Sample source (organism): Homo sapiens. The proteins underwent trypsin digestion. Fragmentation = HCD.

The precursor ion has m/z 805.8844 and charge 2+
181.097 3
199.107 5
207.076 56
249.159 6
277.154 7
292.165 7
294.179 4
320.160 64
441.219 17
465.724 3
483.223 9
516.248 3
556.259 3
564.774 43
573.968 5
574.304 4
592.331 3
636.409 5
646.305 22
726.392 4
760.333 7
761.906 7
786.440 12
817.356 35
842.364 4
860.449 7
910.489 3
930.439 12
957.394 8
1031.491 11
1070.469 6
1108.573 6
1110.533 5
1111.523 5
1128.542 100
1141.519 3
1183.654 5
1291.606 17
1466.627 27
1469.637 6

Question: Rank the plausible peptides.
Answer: [+43.0058]-YIYPTIGGFDHER
Conf.: secure

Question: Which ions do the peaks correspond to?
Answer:
441.219 y3
760.333 y6
817.356 y7
930.439 y8
465.724 y8++
1031.491 y9
516.248 y9++
1128.542 y10
564.774 y10++
1291.606 y11
646.305 y11++
207.076 b1
320.160 b2
483.223 b3
1110.533 y10-H2O
1111.523 y10-NH3
556.259 y10-NH3++
292.165 a2
181.097 internal PT-H2O
199.107 internal PT
249.159 internal IY-CO
277.154 internal IY

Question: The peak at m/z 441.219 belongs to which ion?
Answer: That peak, m/z 441.219, is y3: the last 3 residues (HER), charge 1+.

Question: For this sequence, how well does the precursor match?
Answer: Error +1.1 ppm vs. calculated m/z 805.8835.

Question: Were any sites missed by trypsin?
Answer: Count: 0.

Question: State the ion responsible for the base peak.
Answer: Assignment for m/z 1128.542: y10, i.e. the last 10 residues (PTIGGFDHER), charge 1+.